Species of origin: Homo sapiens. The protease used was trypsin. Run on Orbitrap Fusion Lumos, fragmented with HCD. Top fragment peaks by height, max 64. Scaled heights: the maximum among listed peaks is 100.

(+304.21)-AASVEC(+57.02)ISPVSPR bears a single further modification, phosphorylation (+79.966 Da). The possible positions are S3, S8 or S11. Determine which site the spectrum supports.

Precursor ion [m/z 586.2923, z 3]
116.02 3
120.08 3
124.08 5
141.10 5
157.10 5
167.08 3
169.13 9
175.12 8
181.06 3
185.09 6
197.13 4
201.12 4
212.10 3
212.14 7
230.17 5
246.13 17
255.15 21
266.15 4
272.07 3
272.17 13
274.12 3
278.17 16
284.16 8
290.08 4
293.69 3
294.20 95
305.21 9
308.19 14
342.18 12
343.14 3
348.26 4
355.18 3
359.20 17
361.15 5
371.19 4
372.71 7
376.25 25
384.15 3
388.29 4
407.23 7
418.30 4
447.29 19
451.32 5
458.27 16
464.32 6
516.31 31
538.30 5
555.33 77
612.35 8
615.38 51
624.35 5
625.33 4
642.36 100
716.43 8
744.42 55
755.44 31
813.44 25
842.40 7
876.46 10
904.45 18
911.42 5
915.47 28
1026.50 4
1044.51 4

There is a fit between y6 at 642.36, y7 at 755.44 and y8 at 915.47 and S3, and none between y6 at 642.36, y7 at 755.44 and y8 at 915.47 and S8. y5 at 555.33, y6 at 642.36 and y7 at 755.44: consistent with S3, not with S11. Assigned site S3: (+304.21)-AAS(+79.97)VEC(+57.02)ISPVSPR.

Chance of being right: 99%
Marked peaks: int. SP-CO = 157.10 | int. SP-H2O = 167.08 | int. PV-CO = 169.13 | y1 = 175.12 | int. SP = 185.09 | int. PV = 197.13 | int. IS = 201.12 | int. C(+57.02)I-CO = 246.13 | y2-NH3 = 255.15 | int. SPV-H2O = 266.15 | int. EC(+57.02)-H2O = 272.07 | y2 = 272.17 | int. C(+57.02)I = 274.12 | y5²⁺ = 278.17 | int. SPV = 284.16 | int. EC(+57.02) = 290.08 | intact tag = 305.21 | y3-NH3 = 342.18 | int. C(+57.02)IS-H2O = 343.14 | a1 = 348.26 | y3 = 359.20 | int. C(+57.02)IS = 361.15 | int. SPVS = 371.19 | b1 = 376.25 | b2 = 447.29 | y4 = 458.27 | b3-H3PO4 = 516.31 | y5-NH3 = 538.30 | y5 = 555.33 | b4-H3PO4 = 615.38 | y6-H2O = 624.35 | y6-NH3 = 625.33 | y6 = 642.36 | b5-H3PO4 = 744.42 | y7 = 755.44 | b5 = 842.40 | b6-H3PO4 = 904.45 | y8 = 915.47 | y9-H2O = 1026.50 | y9 = 1044.51